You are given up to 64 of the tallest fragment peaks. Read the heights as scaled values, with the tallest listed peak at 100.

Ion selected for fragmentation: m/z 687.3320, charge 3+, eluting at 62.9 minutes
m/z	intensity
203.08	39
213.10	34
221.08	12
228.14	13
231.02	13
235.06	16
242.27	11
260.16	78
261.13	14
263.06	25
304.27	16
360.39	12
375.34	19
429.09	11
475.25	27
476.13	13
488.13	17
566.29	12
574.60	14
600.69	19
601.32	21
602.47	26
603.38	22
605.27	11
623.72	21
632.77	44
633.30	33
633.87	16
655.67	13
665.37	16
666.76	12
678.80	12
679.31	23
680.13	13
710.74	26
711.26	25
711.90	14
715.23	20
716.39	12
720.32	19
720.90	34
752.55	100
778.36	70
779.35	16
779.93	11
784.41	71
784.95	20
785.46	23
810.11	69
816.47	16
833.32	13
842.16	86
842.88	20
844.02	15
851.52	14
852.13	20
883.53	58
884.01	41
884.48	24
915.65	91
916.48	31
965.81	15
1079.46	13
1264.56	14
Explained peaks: 260.16 [y2 +LK], 375.34 [y3 +D], 488.13 [y4 +L], 602.47 [y5 +N], 715.23 [y6 +I], 816.47 [y7 +T], 1264.56 [y11], 632.77 [y11^2], 710.74 [y12^2 +R], 784.41 [y13^2 +F], 842.16 [y14^2 +D], 915.65 [y15^2 +F], 231.02 [b2 +ET], 242.27 [y2-18], 213.10 [b2-18], 475.25 [b4-18], 1079.46 [b9-18], 720.90 [b12-18^2], 203.08 [a2], 716.39 [y6 iso1]
Best hit: ETFDFRPGM(ox)M(ox)TINLDLK 98%
Modified residues: oxidation on M9 and oxidation on M10 | Monoisotopic mass: 2058.9754 Da | Mass error: -0.6 ppm | Intensity explained: 41% | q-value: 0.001 | Residues the ladder does not order: E1-T2, P7-M10, L16-K17

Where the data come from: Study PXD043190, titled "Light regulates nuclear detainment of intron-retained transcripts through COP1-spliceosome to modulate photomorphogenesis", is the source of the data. Sample from Arabidopsis thaliana. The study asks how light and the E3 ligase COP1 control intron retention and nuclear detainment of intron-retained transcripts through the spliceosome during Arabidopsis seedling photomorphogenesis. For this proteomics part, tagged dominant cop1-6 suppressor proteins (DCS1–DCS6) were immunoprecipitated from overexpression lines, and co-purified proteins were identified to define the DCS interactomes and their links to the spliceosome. Recorded for this sample: genotype: DCS6 overexpression (YFP tag); treatment: immunoprecipitation bait DCS6 (YFP tag). Digested with trypsin. For these measurements the instrument was Orbitrap Fusion and fragmentation was done by HCD. Fragment masses are of low resolution, good to about 0.5 m/z.